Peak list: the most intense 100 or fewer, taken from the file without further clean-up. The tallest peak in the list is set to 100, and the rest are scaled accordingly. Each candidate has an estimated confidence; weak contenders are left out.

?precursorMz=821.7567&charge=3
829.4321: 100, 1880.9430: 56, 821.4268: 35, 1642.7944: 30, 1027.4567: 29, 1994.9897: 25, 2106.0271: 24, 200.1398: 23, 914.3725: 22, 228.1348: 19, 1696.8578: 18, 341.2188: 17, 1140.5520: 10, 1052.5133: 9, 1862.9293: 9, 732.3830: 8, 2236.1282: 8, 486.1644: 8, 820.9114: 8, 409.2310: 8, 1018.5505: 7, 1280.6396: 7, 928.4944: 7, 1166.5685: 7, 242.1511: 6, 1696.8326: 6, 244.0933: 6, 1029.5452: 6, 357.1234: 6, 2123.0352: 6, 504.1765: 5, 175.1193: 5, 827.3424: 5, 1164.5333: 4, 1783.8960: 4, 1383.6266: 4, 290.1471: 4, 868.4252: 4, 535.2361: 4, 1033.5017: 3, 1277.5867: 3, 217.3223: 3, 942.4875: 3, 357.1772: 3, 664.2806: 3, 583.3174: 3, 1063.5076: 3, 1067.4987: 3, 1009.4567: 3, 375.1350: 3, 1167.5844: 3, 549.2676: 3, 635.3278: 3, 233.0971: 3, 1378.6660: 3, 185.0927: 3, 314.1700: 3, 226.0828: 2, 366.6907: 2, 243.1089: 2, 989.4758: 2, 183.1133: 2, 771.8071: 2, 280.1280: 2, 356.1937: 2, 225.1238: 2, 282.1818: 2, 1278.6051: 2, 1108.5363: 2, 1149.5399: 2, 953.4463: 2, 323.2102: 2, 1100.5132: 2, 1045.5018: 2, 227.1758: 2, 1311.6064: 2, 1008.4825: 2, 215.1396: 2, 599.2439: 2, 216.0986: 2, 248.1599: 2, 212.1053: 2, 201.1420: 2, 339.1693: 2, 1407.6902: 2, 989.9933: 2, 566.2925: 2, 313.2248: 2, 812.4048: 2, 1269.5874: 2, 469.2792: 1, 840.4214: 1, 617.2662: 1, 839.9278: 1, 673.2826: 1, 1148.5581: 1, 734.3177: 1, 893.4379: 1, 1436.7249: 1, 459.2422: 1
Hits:
1) NLLQNPSPYGVNHTVPPPEPHR [almost certain]
Modifications: none
Elemental formula: C110H167N33O32
Theoretical neutral mass: 2462.2455 Da
Precursor mass error: +1.1 ppm
Matched intensity: 57%
Bonds covered: 15 of 21
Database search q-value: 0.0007
From protein: F-box only protein 50 (nccrp1, Q568V3)
Protein positions: 40-61
Residues the ladder does not order: N1-L2, P8-Y9, G10-V11, N12-H13, P18-E19, P20-H21
Peak identities:
- y1+ +R, 175.1193
- y3+ +PH, 409.2310
- y5+ +PE, 635.3278
- y6+ +P, 732.3830
- y6++, 366.6907
- y7+ +P, 829.4321
- y8+ +V, 928.4944
- y9+ +T, 1029.5452
- y11+ +NH, 1280.6396
- y13+ +GV, 1436.7249
- y15+ +PY, 1696.8578
- y16+ +S, 1783.8960
- y17+ +P, 1880.9430
- y18+ +N, 1994.9897
- y19+ +Q, 2123.0352
- y20+ +L, 2236.1282
- b2+ +NL, 228.1348
- b3+ +L, 341.2188
- b4+ +Q, 469.2792
- b5+ +N, 583.3174
- y7-NH3+, 812.4048
- y15-H2O++, 839.9278
- y17-H2O+, 1862.9293
- y18-NH3++, 989.4758
- y19-NH3+, 2106.0271
- b3-H2O+, 323.2102
- b5-NH3+, 566.2925
- b10-NH3+, 1067.4987
- b11-NH3+, 1166.5685
- a2+, 200.1398
- a3+, 313.2248
- internal-PS, 185.0927
- internal-NP, 212.1053
- internal-LL, 227.1758
- internal-LQ, 242.1511
- internal-QN, 243.1089
- internal-LQN, 356.1937
- a2+ isotope, 201.1420

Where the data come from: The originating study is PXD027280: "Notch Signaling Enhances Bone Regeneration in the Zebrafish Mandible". The sample was prepared from Danio rerio. The sample: material: regenerating mandible tissue. Proteins were digested with trypsin. Spectrometer: Q Exactive HF. Note that fragments of known charge are reported as if singly charged.